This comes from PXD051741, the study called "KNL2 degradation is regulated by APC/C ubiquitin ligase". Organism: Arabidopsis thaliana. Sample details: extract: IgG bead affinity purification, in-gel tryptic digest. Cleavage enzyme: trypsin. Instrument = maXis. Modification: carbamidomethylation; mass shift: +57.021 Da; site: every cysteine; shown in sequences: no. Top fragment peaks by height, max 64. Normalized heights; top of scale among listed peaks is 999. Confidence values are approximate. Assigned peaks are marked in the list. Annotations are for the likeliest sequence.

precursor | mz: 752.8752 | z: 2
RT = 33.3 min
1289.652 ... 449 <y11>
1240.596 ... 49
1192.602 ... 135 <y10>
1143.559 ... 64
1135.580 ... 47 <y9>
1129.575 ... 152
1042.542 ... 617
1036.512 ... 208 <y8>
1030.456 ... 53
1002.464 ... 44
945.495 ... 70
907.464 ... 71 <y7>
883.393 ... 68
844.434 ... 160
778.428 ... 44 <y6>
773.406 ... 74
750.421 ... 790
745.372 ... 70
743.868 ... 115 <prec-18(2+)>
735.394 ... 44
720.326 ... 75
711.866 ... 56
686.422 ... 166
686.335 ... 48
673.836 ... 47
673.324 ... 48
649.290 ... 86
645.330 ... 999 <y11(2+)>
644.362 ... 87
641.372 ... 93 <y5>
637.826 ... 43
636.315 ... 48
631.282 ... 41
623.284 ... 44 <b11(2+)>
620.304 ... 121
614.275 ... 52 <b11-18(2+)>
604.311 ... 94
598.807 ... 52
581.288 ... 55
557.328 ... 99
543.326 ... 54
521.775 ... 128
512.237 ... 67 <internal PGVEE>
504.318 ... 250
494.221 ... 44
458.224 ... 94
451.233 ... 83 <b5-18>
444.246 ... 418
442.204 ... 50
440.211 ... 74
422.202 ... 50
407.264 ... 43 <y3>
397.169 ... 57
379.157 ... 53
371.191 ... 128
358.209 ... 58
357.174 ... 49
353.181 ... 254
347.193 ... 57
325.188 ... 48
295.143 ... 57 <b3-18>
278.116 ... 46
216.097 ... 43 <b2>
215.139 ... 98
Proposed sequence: NTPGVEEHAYFLK
ID confidence: near certain, 99%
Mods: none; Formula: C69H101N17O21; Calculated monoisotopic mass: 1503.7358 Da; Precursor error: +0.0 ppm; Matched intensity: 32%; Bond coverage: 9 of 12; Observed mass: 1503.736 Da; Termini: one end was not made by the enzyme; Order taken from the database: N1-T2, A9-Y10, L12-K13